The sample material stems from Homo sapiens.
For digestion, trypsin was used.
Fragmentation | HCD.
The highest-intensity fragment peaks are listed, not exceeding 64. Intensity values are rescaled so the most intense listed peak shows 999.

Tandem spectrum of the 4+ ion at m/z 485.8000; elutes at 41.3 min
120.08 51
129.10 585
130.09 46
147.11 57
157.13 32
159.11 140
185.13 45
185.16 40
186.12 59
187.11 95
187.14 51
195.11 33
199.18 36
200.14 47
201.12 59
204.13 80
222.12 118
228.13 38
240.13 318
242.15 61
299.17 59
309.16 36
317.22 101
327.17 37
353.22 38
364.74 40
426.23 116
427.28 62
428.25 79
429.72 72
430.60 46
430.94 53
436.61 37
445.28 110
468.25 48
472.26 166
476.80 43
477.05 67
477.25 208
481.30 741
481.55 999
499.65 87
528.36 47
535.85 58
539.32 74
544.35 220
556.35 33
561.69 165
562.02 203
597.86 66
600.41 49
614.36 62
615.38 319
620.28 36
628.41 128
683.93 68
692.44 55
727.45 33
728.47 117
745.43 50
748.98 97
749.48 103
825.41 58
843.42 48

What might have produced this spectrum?
EKSVLQGKLTKLAVQIGK
Confidence in the match: fairly confident, 90%

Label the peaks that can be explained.
y1-18 = 129.10; y1-17 = 130.09; y1 = 147.11; internal-LA-28 = 157.13; y3(2+) = 159.11; internal-LA = 185.13; y2-18 = 186.12; y2-17 = 187.11; internal-VQ-28 = 200.14; y2 = 204.13; internal-VQ = 228.13; b2-18 = 240.13; internal-LQ = 242.15; internal-LQG = 299.17; y3 = 317.22; b3-18 = 327.17; y7(2+) = 364.74; b4-18 = 426.23; y4-17 = 428.25; y4 = 445.28; p-18(4+) = 481.30; p-17(4+) = 481.55; y14(3+) = 499.65; y10(2+) = 535.85; b5-18 = 539.32; y5 = 544.35; y16(3+) = 561.69; y16(3+)+i = 562.02; b11-18(2+) = 597.86; y6 = 615.38; y12(2+) = 628.41; y13-17(2+) = 683.93; y13(2+) = 692.44; y7 = 728.47; y14(2+) = 748.98; y14(2+)+i = 749.48

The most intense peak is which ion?
The ion at m/z 481.55 is p-17(4+), corresponding to the whole peptide after loss of ammonia.